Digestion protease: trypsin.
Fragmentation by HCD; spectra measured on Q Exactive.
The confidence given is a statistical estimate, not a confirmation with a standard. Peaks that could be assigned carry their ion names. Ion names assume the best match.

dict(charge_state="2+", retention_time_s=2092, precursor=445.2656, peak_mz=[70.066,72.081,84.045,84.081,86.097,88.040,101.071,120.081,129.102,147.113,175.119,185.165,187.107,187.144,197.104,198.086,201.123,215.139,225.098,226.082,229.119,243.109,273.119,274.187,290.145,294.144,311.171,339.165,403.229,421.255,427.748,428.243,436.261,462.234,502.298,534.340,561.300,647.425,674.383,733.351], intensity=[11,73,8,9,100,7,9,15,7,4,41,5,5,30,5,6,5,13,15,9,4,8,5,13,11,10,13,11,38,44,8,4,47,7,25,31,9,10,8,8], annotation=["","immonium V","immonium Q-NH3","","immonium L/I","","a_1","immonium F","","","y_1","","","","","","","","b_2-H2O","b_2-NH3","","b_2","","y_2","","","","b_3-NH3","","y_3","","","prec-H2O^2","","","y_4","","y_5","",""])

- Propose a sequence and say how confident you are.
  QNILFVR, probability 98%
Looks chimeric with: KFADVGDVVIDR (3+), giving y_2 290.145, y_3 403.229, b_4 462.234, y_4 502.298, b_5 561.300, b_7 733.351